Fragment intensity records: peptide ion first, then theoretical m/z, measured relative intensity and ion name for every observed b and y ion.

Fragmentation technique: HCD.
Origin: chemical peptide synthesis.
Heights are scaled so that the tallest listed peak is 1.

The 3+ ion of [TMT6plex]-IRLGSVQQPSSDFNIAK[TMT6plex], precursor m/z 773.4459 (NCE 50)
-----
'250.181' '0.120' b2^2
'335.234' '0.060' b4^2
'343.254' '0.360' b1
'376.276' '0.710' y1
'378.750' '0.220' b5^2
'428.284' '0.100' b6^2
'447.313' '1.000' y2
'492.314' '0.350' b7^2
'499.355' '0.170' b2
'556.343' '0.150' b8^2
'560.397' '0.210' y3
'604.869' '0.010' b9^2
'612.439' '0.030' b3
'648.385' '0.020' b10^2
'669.461' '0.080' b4
'674.440' '0.120' y4
'749.415' '0.020' b12^2
'756.493' '0.240' b5
'821.508' '0.080' y5
'855.561' '0.280' b6
'936.535' '0.030' y6
'983.620' '0.320' b7
'1023.567' '0.020' y7
'1111.678' '0.090' b8
'1207.652' '0.010' y9
'1497.822' '0.020' b12
-----

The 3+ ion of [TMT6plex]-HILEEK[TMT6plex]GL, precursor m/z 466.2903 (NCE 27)
-----
'132.102' '0.031' y1
'184.118' '0.021' b1^2
'189.123' '0.103' y2
'240.660' '0.134' b2^2
'297.202' '0.351' b3^2
'338.216' '0.021' y4^2
'361.724' '0.536' b4^2
'367.229' '0.670' b1
'402.737' '0.052' y5^2
'426.245' '0.320' b5^2
'459.279' '0.072' y6^2
'480.313' '1.000' b2
'546.381' '0.412' y3
'593.397' '0.247' b3
'604.874' '0.227' b6^2
'633.385' '0.144' b7^2
'675.424' '0.381' y4
'722.440' '0.103' b4
'804.466' '0.433' y5
'917.551' '0.062' y6
-----

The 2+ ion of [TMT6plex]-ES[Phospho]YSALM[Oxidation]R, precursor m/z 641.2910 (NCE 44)
-----
'175.119' '1.000' y1
'359.213' '0.420' b1
'526.211' '0.050' b2
'776.307' '0.030' b4
'847.344' '0.060' b5
'960.428' '0.030' b6
-----

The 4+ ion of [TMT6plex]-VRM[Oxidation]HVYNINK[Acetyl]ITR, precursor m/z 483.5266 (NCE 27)
-----
'175.119' '0.090' y1
'195.129' '0.020' y3^2
'276.167' '0.450' y2
'280.182' '0.060' y4^2
'290.172' '0.010' b5^3
'337.203' '0.050' y5^2
'344.527' '0.030' b6^3
'382.541' '0.180' b7^3
'385.221' '0.070' b4^2
'389.251' '0.360' y3
'393.745' '0.020' y6^2
'420.236' '0.020' b8^3
'434.755' '0.150' b5^2
'458.250' '0.020' b9^3
'514.952' '0.170' b10^3
'516.287' '0.140' b6^2
'532.298' '0.070' y8^2
'559.356' '0.260' y4
'573.308' '1.000' b7^2
'629.850' '0.220' b8^2
'673.399' '0.280' y5
'686.872' '0.130' b9^2
'771.924' '0.040' b10^2
'786.483' '0.020' y6
-----

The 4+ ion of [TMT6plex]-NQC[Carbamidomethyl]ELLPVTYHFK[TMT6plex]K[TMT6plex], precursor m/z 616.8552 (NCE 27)
-----
'367.270' '0.010' y2^2
'376.276' '0.020' y1
'427.929' '0.030' y6^3
'440.805' '0.040' y3^2
'472.272' '0.020' b2
'493.303' '0.510' y8^3
'509.334' '0.080' y4^2
'530.997' '0.050' y9^3
'590.866' '0.070' y5^2
'632.302' '0.020' b3
'641.390' '0.130' y6^2
'690.924' '0.060' y7^2
'739.450' '1.000' y8^2
'761.345' '0.180' b4
'795.992' '0.060' y9^2
'852.534' '0.010' y10^2
'874.429' '0.210' b5
'987.513' '0.120' b6
-----

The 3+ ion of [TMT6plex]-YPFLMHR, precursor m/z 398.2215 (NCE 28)
-----
'156.593' '0.040' y2^2
'175.119' '0.190' y1
'222.113' '0.070' y3^2
'278.655' '0.050' y4^2
'312.178' '0.290' y2
'393.234' '1.000' b1
'400.715' '0.010' y6^2
'443.218' '0.740' y3
'490.286' '0.070' b2
'556.302' '0.350' y4
'637.355' '0.510' b3
'703.371' '0.040' y5
'750.439' '0.090' b4
-----

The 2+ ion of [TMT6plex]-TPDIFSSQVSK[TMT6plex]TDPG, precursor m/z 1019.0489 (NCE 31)
-----
'173.092' '0.010' y2
'331.218' '0.220' b1
'543.298' '0.170' b3
'656.382' '0.040' b4
'746.425' '0.010' y5
'803.450' '0.030' b5
'824.969' '0.060' b11^2
'833.457' '0.050' y6
'853.944' '0.010' y14^2
'875.493' '0.060' b12^2
'890.482' '0.020' b6
'932.525' '0.070' y7
'933.006' '1.000' b13^2
'1105.573' '0.010' b8
'1147.616' '0.010' y9
'1204.641' '0.030' b9
'1234.648' '0.030' y10
'1291.673' '0.010' b10
'1381.716' '0.020' y11
'1494.800' '0.040' y12
'1706.880' '0.040' y14
-----

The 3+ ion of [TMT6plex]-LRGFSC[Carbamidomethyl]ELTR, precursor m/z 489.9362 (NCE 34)
-----
'175.119' '0.760' y1
'250.181' '0.170' b2^2
'276.167' '0.180' y2
'278.692' '0.060' b3^2
'339.666' '0.050' y5^2
'343.254' '0.130' b1
'352.226' '0.020' b4^2
'383.182' '0.010' y6^2
'389.251' '0.450' y3
'395.742' '0.110' b5^2
'475.758' '0.310' b6^2
'518.293' '0.400' y4
'540.279' '1.000' b7^2
'563.277' '0.040' y9^2
'596.821' '0.260' b8^2
'647.345' '0.180' b9^2
'678.324' '0.380' y5
'765.356' '0.420' y6
'790.477' '0.030' b5
'912.424' '0.080' y7
'950.508' '0.020' b6
'969.446' '0.260' y8
'1079.551' '0.160' b7
'1192.635' '0.010' b8
-----

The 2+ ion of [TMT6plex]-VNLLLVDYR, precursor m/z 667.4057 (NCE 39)
-----
'175.119' '0.120' y1
'329.239' '0.110' b1
'338.182' '1.000' y2
'443.282' '0.120' b2
'453.209' '0.020' y3
'556.366' '0.170' b3
'665.362' '0.010' y5
'669.450' '0.220' b4
'778.446' '0.020' y6
'782.534' '0.140' b5
'881.602' '0.040' b6
'891.530' '0.010' y7
'996.629' '0.210' b7
'1005.573' '0.050' y8
-----

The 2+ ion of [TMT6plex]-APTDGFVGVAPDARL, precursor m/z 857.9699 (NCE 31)
-----
'288.203' '0.020' y2
'301.207' '0.640' b1
'359.240' '1.000' y3
'398.260' '0.020' b2
'499.308' '0.060' b3
'571.320' '0.050' y5
'614.335' '0.790' b4
'642.357' '0.060' y6
'671.356' '0.030' b5
'707.870' '0.090' y14^2
'741.425' '0.010' y7
'792.423' '0.090' b14^2
'798.447' '0.080' y8
'818.425' '0.040' b6
'897.515' '0.030' y9
'917.493' '0.040' b7
'974.514' '0.050' b8
'1044.584' '0.020' y10
'1073.583' '0.070' b9
'1101.605' '0.550' y11
'1144.620' '0.110' b10
'1216.632' '0.090' y12
'1317.680' '0.020' y13
'1356.700' '0.190' b12
'1414.733' '0.230' y14
-----

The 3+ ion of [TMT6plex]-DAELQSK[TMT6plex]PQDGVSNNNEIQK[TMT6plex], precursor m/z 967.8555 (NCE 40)
-----
'345.197' '0.670' b1
'376.276' '0.660' y1
'416.234' '0.290' b2
'504.334' '0.600' y2
'545.277' '1.000' b3
'615.858' '0.420' b7^2
'617.418' '0.320' y3
'658.361' '0.440' b4
'664.385' '0.020' b8^2
'728.414' '0.130' b9^2
'746.461' '0.120' y4
'785.927' '0.460' b10^2
'786.419' '0.670' b5
'814.438' '0.190' b11^2
'836.429' '0.010' y13^2
'860.504' '0.120' y5
'863.972' '0.060' b12^2
'873.452' '0.230' b6
'907.488' '0.020' b13^2
'964.510' '0.040' b14^2
'974.547' '0.070' y6
'1021.531' '0.030' b15^2
'1058.574' '0.040' y15^2
'1078.553' '0.030' b16^2
'1088.590' '0.050' y7
'1143.074' '0.030' b17^2
'1175.622' '0.120' y8
'1230.709' '0.090' b7
'1274.690' '0.010' y9
'1331.712' '0.090' y10
'1446.739' '0.020' y11
'1455.821' '0.010' b9
'1570.848' '0.020' b10
'1671.850' '0.030' y13
-----

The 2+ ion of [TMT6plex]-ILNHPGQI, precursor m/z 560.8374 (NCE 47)
-----
'132.102' '0.030' y1
'260.160' '0.030' y2
'317.182' '0.030' y3
'343.254' '0.680' b1
'354.224' '0.070' b4^2
'414.235' '0.050' y4
'431.261' '0.020' b6^2
'456.338' '0.610' b2
'570.381' '1.000' b3
'707.440' '0.120' b4
-----